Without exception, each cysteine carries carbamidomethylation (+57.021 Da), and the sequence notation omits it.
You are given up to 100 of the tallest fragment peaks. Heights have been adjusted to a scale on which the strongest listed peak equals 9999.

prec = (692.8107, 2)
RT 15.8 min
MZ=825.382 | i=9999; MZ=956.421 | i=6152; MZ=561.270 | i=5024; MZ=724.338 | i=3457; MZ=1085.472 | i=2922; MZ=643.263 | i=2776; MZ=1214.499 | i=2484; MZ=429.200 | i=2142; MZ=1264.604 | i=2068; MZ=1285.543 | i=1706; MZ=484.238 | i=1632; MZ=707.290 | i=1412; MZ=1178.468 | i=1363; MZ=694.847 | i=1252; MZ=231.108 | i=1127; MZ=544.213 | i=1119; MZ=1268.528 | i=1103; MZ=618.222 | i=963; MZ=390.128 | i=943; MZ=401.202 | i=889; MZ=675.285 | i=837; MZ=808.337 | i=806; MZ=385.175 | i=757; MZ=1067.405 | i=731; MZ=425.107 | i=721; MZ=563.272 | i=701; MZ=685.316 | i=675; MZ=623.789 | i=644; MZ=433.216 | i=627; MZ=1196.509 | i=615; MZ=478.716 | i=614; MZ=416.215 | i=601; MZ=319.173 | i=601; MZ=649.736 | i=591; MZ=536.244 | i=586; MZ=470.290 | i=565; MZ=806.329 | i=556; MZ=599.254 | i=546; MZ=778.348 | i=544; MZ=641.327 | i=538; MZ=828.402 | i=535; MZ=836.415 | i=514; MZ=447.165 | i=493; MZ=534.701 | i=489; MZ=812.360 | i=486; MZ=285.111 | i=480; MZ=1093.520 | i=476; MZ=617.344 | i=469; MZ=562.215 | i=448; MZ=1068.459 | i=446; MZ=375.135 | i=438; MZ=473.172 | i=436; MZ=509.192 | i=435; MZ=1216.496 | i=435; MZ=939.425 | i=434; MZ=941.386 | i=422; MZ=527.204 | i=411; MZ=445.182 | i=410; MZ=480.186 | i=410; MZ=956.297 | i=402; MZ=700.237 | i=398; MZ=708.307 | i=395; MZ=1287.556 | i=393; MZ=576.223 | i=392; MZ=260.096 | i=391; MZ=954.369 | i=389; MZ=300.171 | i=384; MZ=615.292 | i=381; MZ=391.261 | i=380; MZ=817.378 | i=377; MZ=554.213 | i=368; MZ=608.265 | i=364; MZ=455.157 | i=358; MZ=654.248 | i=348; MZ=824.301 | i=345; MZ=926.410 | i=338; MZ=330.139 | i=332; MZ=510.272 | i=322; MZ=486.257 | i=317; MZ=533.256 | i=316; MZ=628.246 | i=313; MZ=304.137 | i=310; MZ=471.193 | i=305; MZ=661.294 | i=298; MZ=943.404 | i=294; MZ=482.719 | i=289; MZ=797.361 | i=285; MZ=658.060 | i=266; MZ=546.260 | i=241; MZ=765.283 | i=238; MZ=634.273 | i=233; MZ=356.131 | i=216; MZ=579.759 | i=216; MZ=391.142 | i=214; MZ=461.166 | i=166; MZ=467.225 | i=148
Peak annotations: y3 = 319.173, y4 = 433.216, y5 = 561.270, y6 = 724.338, y7 = 825.382, y8 = 956.421, y8(2+) = 478.716, y9 = 1085.472, y10 = 1214.499, y11 = 1285.543, b4 = 429.200, b6 = 661.294, y9-17 = 1068.459, y10-18 = 1196.509, y10-17(2+) = 599.254, y11-17 = 1268.528, y11-18(2+) = 634.273, b6-18 = 643.263, b7-18 = 806.329, a4 = 401.202
Match: VAEEMTYQNGSR
Conf.: confident, 99%
Modifications: none
Monoisotopic mass: 1383.6089 Da
Error: -1.5 ppm
Backbone bonds with an ion: 9 of 11
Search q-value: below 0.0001
Protein: Antitoxin component YwqK of the YwqJK toxin-antitoxin module (SAMN05444388_105132, A0A1M5NUL5)
Protein positions: 145-156
Protein's organism: Flavobacterium johnsoniae
Order not shown by the fragments: G10-R12

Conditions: Species: Flavobacterium johnsoniae. The protein sample was treated with trypsin for digestion. Measured on timsTOF Pro.